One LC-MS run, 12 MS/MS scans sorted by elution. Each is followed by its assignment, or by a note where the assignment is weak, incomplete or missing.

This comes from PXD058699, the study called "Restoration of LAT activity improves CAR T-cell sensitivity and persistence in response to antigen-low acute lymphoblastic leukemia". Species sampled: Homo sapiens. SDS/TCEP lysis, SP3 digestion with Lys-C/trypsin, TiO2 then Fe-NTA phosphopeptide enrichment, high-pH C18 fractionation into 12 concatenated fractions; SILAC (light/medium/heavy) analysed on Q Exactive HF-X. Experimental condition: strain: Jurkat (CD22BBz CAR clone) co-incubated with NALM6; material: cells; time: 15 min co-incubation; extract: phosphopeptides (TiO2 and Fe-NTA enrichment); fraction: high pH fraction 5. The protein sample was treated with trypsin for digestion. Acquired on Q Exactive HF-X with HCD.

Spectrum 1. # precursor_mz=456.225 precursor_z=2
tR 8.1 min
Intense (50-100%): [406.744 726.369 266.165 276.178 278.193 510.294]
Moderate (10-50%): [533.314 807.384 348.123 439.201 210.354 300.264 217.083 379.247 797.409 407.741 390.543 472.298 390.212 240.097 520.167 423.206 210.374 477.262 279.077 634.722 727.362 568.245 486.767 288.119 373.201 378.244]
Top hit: NASEMIDK[Label:2H(4)]
How sure: 99%
Peak labels: 266.17 y2+, 288.12 internal-ASE, 348.12 internal-SEM, 379.25 y3+, 510.29 y4+, 726.37 y6+, 797.41 y7+

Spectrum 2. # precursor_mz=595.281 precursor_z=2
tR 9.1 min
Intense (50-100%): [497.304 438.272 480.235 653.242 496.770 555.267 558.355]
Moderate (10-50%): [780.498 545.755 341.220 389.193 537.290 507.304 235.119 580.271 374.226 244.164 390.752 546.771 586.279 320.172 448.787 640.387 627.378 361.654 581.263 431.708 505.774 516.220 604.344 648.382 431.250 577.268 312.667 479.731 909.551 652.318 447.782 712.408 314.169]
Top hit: ETPHS[Phospho]PPGGVK[Label:2H(4)]
How sure: 80%
Peak labels: 431.25 y9-H3PO4++, 431.71 y8++, 480.24 y9++, 558.36 y6+, 586.28 precursor-H2O++, 627.38 y7-H3PO4+

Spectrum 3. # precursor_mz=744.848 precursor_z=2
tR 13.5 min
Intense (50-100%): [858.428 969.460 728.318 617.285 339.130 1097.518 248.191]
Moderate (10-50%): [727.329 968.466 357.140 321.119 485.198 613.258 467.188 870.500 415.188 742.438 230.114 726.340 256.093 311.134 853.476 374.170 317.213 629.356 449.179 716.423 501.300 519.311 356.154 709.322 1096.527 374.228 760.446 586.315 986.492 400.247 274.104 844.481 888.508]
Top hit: EGSTQQLQTTS[Phospho]PK[Label:2H(4)]
How sure: 99%
Peak labels: 230.11 internal-TQ, 248.19 y2+, 256.09 b3-H2O+, 274.10 b3+, 317.21 y3-H3PO4+, 357.14 b4-H2O+, 374.17 internal-GSTQ, 415.19 y3+, 485.20 b5-H2O+, 519.31 y5-H3PO4+, 613.26 b6-H2O+, 617.29 y5+, 726.34 b7-H2O+, 727.33 b7-NH3+, 728.32 y6-NH3+, 760.45 y7-H3PO4+, 858.43 y7+, 888.51 y8-H3PO4+, 969.46 y8-NH3+, 986.49 y8+, 1096.53 y9-H2O+, 1097.52 y9-NH3+

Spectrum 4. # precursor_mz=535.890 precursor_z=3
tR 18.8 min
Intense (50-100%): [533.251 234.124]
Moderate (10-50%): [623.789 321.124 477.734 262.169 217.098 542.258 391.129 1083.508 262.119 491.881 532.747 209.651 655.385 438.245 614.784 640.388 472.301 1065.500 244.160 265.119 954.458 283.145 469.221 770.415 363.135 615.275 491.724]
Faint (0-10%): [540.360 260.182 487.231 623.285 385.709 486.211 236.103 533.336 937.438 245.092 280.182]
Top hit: NFYES[Phospho]DDDQK[Label:2H(4)]EK[Label:2H(4)]
How sure: 99%
Peak labels: 234.12 a2+, 245.09 b2-NH3+, 262.12 b2+, 262.17 y2-H2O+, 280.18 y2+, 385.71 y6++, 477.73 y8-H3PO4++, 540.36 y4+, 542.26 y9-H3PO4++, 623.79 y10-H3PO4++, 655.39 y5+, 770.42 y6+, 954.46 y8-H3PO4+, 1083.51 y9-H3PO4+

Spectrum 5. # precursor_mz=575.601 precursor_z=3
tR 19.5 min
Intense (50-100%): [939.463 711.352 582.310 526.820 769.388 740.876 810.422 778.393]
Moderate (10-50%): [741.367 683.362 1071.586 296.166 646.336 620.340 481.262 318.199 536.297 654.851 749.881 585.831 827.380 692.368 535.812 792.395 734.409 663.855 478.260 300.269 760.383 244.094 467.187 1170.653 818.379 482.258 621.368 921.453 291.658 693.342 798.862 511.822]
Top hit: AGDGSS[Phospho]VK[Label:2H(4)]EVETYHR[Label:13C(6)]
How sure: 95%
Peak labels: 244.09 b3+, 291.66 y4++, 318.20 y2+, 481.26 y3+, 536.30 y8++, 582.31 y4+, 585.83 y9++, 620.34 y10-H3PO4++, 663.86 y11-H3PO4++, 692.37 y12-H3PO4++, 693.34 y5-H2O+, 711.35 y5+, 749.88 y13-H3PO4++, 778.39 y14-H3PO4++, 810.42 y6+, 818.38 y14-H2O++, 827.38 y14++, 921.45 y7-H2O+, 939.46 y7+, 1071.59 y8+, 1170.65 y9+

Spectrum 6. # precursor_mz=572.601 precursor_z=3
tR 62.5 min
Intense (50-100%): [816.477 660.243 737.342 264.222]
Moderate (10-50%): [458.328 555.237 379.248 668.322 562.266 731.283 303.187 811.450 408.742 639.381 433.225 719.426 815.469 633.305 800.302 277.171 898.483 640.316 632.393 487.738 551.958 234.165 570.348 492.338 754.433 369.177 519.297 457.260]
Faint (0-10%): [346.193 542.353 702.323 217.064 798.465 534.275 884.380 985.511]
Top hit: R[Label:13C(6)]NS[Phospho]SEASSGDFLDLK[Label:2H(4)]
How sure: 75%
Not ruled out: R[Label:13C(6)]NSS[Phospho]EASSGDFLDLK[Label:2H(4)] 20%
Peak labels (first sequence): 264.22 y2+, 277.17 b2+, 346.19 b3-H3PO4+, 379.25 y3+, 433.23 b4-H3PO4+, 492.34 y4+, 562.27 b5-H3PO4+, 633.31 b6-H3PO4+, 660.24 b5+, 731.28 b6+, 754.43 y6+, 800.30 b7-H2O+, 811.45 y7+, 898.48 y8+, 985.51 y9+

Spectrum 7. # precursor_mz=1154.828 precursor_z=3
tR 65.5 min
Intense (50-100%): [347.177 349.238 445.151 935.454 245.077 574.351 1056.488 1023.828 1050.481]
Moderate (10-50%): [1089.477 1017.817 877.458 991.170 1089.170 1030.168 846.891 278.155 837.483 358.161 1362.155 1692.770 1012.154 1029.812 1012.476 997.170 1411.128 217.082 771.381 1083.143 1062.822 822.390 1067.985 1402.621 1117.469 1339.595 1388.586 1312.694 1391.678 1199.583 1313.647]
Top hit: DELTDLDQSNVTEET[Phospho]PEGEEHHPVADTENK[Label:2H(4)]
How sure: 40%
Not ruled out: DELTDLDQSNVT[Phospho]EETPEGEEHHPVADTENK[Label:2H(4)] 15%
Peak labels (first sequence): 217.08 a2+, 245.08 b2+, 358.16 b3+, 846.89 y15++, 877.46 y8+, 1067.99 y19-H3PO4++, 1339.60 y24-H3PO4++, 1388.59 y24++, 1692.77 y15+

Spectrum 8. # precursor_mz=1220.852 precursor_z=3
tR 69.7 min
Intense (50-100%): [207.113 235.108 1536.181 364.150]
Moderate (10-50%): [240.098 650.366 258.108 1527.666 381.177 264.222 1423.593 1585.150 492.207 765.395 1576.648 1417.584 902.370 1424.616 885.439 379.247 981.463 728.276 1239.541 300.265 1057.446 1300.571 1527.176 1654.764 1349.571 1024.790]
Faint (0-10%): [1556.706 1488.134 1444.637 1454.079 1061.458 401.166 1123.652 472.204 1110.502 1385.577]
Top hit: SFEQPSSEASVEDSNQADVK[Label:2H(4)]S[Phospho]DEETDDGVDDLK[Label:2H(4)]
How sure: 70%
Not ruled out: SFEQPSSEASVEDS[Phospho]NQADVK[Label:2H(4)]SDEETDDGVDDLK[Label:2H(4)] 10%; SFEQPSSEAS[Phospho]VEDSNQADVK[Label:2H(4)]SDEETDDGVDDLK[Label:2H(4)] 5%
Peak labels (first sequence): 207.11 a2+, 235.11 b2+, 240.10 internal-EQ-H2O, 258.11 internal-EQ, 264.22 y2+, 364.15 b3+, 379.25 y3+, 401.17 internal-PSSE, 472.20 internal-PSSEA, 492.21 b4+, 650.37 y6+, 765.40 y7+, 981.46 y9+, 1061.46 b20-H2O++, 1110.50 y10+, 1239.54 y11+, 1300.57 y24-H3PO4++, 1349.57 y24++, 1423.59 y13-H3PO4+, 1536.18 y29-H3PO4++, 1576.65 b15-H2O+, 1585.15 y29++, 1654.76 y15-H3PO4+

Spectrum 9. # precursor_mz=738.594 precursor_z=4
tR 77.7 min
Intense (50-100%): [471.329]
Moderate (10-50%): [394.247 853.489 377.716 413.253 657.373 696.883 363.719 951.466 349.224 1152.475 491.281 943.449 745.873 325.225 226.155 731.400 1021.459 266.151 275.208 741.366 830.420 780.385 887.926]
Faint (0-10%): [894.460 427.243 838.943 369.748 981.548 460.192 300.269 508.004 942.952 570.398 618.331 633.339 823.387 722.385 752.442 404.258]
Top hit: KPPAPPS[Phospho]PVQSQS[Phospho]PSTNWS[Phospho]PAVPVKK
How sure: 90%
Peak labels: 226.16 b2+, 266.15 internal-PPA, 275.21 y2+, 325.23 internal-PVK, 369.75 y7++, 377.72 b8-H3PO4++, 394.25 b4+, 404.26 y8-H3PO4++, 471.33 y4+, 491.28 b10-H3PO4++, 570.40 y5+, 657.37 b7-H3PO4+, 696.88 y13-H3PO4++, 745.87 y13++, 780.39 y14-H3PO4++, 853.49 b9-H3PO4+, 887.93 y16-H3PO4++, 951.47 b9+, 981.55 b10-H3PO4+

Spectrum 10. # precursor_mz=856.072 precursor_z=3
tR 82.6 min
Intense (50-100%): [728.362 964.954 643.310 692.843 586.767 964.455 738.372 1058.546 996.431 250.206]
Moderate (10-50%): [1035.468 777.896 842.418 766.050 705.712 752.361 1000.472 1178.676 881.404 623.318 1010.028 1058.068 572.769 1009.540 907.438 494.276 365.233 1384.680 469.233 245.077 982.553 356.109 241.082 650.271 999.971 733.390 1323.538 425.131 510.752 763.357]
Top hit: ATT[Phospho]PPNQGR[Label:13C(6)]PDS[Phospho]PVYANLQELK[Label:2H(4)]
How sure: 50%
Not ruled out: AT[Phospho]TPPNQGR[Label:13C(6)]PDS[Phospho]PVYANLQELK[Label:2H(4)] 10%
Peak labels (first sequence): 738.37 y19+++, 982.55 y8+, 1009.54 y18-H3PO4++, 1058.07 y19-H3PO4++, 1058.55 y18++, 1178.68 y10+

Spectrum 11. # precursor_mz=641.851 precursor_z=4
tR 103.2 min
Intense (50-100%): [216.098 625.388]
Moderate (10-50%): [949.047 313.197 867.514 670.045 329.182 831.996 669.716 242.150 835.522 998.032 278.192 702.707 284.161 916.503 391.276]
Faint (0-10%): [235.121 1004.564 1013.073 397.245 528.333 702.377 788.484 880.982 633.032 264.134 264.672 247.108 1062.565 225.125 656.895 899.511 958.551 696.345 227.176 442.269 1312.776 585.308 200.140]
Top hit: TNILQYASTR[Label:13C(6)]PPTLS[Phospho]PIPHIPR[Label:13C(6)]
How sure: 85%
Not ruled out: TNILQYASTR[Label:13C(6)]PPT[Phospho]LSPIPHIPR[Label:13C(6)] 10%
Peak labels (first sequence): 216.10 b2+, 227.18 internal-IL, 235.12 internal-PH, 242.15 internal-LQ, 264.67 y4++, 278.19 y2+, 313.20 y5++, 329.18 b3+, 391.28 y3+, 442.27 b4+, 528.33 y4+, 625.39 y5+, 656.90 y12-H3PO4++, 788.48 y14-H3PO4++, 832.00 y15-H3PO4++, 835.52 y7+, 867.51 y16-H3PO4++, 880.98 y15++, 916.50 y16++, 949.05 y17-H3PO4++, 998.03 y17++, 1013.07 y18-H3PO4++, 1312.78 y12-H3PO4+

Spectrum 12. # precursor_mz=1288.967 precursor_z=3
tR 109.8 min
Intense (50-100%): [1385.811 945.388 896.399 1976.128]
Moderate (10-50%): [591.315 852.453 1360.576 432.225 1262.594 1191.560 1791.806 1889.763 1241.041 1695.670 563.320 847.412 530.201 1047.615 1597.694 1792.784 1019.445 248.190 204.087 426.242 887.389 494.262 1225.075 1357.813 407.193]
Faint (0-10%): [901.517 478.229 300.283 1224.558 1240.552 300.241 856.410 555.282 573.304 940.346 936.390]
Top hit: K[Label:2H(4)]PPGTPPPSALPLGAPPPDALPPGPT[Phospho]PEDS[Phospho]PSLETGSR[Label:13C(6)]
How sure: 60%
Peak labels: 407.19 internal-PPPD, 426.24 y4+, 478.23 internal-PPPDA, 494.26 internal-PPDAL, 530.20 internal-PPGPT[Phospho], 555.28 y5+, 563.32 internal-PPPSAL, 591.32 internal-PPPDAL, 852.45 y8+, 896.40 y17-H3PO4++, 936.39 y17-H2O++, 945.39 y17++, 1019.45 y9+, 1047.62 b11+, 1191.56 y23-H3PO4++, 1240.55 y23++, 1262.59 y12-H3PO4+, 1357.81 a15+, 1360.58 y12+, 1385.81 b15+, 1597.69 y15-H3PO4+, 1695.67 y15+, 1791.81 y17-H3PO4+, 1889.76 y17+, 1976.13 b21+